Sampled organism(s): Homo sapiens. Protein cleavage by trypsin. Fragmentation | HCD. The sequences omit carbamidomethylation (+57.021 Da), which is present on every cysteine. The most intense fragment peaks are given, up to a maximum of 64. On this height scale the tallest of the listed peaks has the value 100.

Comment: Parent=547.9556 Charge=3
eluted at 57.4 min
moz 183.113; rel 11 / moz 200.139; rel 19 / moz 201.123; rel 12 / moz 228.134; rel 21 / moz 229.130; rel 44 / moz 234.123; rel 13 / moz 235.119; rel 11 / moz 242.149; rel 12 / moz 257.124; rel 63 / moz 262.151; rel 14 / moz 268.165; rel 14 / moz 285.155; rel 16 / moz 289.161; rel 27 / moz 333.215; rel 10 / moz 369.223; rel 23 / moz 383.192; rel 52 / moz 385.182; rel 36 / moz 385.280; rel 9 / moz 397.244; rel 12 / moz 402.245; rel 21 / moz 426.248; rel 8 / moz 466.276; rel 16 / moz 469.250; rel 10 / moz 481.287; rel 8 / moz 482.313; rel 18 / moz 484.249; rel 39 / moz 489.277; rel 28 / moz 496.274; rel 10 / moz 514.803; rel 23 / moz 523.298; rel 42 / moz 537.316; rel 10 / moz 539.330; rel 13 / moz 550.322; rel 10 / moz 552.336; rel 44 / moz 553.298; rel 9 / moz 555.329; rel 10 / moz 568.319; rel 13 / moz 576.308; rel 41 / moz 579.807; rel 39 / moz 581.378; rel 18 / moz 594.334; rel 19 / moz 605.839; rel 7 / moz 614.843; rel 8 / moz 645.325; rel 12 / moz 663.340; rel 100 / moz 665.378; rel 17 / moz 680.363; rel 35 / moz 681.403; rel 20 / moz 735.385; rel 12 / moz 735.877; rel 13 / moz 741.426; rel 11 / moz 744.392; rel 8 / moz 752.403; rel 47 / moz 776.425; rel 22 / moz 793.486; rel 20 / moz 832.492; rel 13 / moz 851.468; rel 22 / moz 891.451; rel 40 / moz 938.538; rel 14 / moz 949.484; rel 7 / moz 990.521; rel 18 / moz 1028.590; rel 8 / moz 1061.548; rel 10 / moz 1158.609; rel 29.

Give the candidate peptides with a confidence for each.
(+43.01)-GGVQVPAVDISSSLGGR, probability 99%

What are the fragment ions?
183.113: int. IS-18, 200.139: int. VQ-28, 201.123: int. IS, 228.134: int. VQ, 229.130: a3, 257.124: b3, 268.165: int. VPA, 285.155: int. GVQ, 289.161: y3, 383.192: int. PAVD, 385.182: b4, 402.245: y4, 484.249: b5, 489.277: y5, 496.274: int. PAVDI, 576.308: y6, 579.807: y12^2, 645.325: y7-18, 663.340: y7, 776.425: y8, 891.451: y9, 990.521: y10, 1061.548: y11, 1158.609: y12

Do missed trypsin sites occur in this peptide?
None.

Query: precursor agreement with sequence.
Against the calculated m/z of 547.9567, the error is -2.0 ppm.

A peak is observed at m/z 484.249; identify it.
m/z 484.249 corresponds to b5, i.e. the first 5 residues (GGVQV), charge 1+.